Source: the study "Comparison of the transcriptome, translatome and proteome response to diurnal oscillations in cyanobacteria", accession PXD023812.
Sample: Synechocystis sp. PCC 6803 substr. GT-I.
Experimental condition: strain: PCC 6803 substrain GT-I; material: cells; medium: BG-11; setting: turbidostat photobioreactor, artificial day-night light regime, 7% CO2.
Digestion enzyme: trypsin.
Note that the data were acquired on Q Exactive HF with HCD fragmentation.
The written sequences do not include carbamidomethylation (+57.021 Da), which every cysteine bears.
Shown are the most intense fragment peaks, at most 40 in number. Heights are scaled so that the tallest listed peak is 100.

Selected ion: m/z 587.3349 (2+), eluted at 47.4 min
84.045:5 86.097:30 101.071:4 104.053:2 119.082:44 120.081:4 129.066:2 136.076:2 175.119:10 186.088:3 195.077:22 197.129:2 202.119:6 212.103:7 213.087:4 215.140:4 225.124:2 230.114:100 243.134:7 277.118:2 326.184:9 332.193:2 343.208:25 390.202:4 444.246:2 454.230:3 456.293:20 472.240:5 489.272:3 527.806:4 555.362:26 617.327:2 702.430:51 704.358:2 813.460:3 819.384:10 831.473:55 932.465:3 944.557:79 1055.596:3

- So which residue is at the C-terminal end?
  R (arginine).

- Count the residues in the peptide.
  Residues: 10.

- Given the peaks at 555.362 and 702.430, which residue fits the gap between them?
  The residue mass of phenylalanine (F) is 147.068, which matches the gap of 147.068.

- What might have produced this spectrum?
  TQLEFVIPAR (0.99)

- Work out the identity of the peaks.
  84.05: immonium E-H2O | 86.10: immonium L/I | 101.07: immonium Q | 120.08: immonium F | 175.12: y(1) | 202.12: a(2) | 212.10: b(2)-H2O | 213.09: b(2)-NH3 | 215.14: internal LE-CO | 225.12: internal LE-H2O | 230.11: b(2) | 243.13: internal LE | 277.12: internal EF | 326.18: y(3)-NH3 | 343.21: y(3) | 390.20: internal LEF | 444.25: a(4) | 454.23: b(4)-H2O | 456.29: y(4) | 472.24: b(4) | 489.27: internal LEFV | 527.81: y(9)-H2O 2+ | 555.36: y(5) | 702.43: y(6) | 944.56: y(8) | 1055.60: y(9)-NH3

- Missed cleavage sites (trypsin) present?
  No missed sites.